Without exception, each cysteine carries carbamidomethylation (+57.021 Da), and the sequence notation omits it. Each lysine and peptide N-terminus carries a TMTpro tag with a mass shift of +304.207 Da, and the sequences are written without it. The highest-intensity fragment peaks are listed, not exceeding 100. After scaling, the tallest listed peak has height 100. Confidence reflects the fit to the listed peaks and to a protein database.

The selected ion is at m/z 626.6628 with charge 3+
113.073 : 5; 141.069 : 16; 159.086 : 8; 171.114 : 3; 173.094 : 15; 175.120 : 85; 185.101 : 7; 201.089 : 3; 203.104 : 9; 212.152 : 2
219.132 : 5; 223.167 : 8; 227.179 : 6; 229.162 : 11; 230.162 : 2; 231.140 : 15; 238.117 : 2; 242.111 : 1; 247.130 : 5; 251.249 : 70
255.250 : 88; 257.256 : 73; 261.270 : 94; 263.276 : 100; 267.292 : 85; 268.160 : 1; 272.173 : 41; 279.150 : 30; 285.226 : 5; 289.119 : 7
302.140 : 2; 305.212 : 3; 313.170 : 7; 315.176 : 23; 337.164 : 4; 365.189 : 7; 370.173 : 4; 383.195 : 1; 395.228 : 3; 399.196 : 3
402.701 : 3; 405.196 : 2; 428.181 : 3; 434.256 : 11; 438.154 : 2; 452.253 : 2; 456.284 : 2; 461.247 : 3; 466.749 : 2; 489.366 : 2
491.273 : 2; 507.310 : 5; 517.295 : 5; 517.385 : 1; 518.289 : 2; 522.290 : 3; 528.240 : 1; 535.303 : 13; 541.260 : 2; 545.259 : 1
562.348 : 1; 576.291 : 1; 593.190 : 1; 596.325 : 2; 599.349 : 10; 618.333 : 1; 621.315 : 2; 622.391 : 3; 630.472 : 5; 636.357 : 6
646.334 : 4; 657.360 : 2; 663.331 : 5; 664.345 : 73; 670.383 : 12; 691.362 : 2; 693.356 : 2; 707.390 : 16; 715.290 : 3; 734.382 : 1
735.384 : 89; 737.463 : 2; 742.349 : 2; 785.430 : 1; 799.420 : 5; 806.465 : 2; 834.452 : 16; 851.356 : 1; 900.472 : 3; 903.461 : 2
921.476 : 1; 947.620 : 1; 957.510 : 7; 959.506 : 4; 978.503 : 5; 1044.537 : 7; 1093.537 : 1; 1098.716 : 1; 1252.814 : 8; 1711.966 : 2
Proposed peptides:
1) ETEAVSGTEAVIDPR	99%
Mods: only the fixed ones
Formula: C73[13C]7H133N19[15N]2O30
Theoretical neutral mass: 1876.9703 Da
Source protein: pre-rRNA processing protein FTSJ3 (Ftsj3, G3HCU9)
Protein positions: 577-591
Taxon: Cricetulus griseus
Stretches of unproven order: V11-D13
Peaks accounted for: y1 +R = 175.120; y2 +P = 272.173; y5 +VID = 599.349; y6 +A = 670.383; y7 +E = 799.420; y8 +T = 900.472; y9 +G = 957.510; y10 +S = 1044.537; b1 +E = 434.256; b2 +T = 535.303; b3 +E = 664.345; b4 +A = 735.384; b5 +V = 834.452; b6 +S = 921.476; b7 +G = 978.503; y3-NH3 = 370.173; y3-H2O(2+) = 185.101; y13-H2O(2+) = 663.331; b2-H2O = 517.295; b3-H2O = 646.334; b6-H2O = 903.461; a2 = 507.310; a3 = 636.357; a4 = 707.390; whole tag = 305.212

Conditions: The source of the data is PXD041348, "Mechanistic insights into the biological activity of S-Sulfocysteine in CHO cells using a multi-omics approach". This sample is of Cricetulus griseus origin. Sample details: run type: fraction series; strain: CHO-K1 GS; material: cells; extract: tryptic peptides, high pH reversed-phase fraction; fraction: fraction 1. Peptides were generated by digestion with trypsin. Data were collected on timsTOF Pro.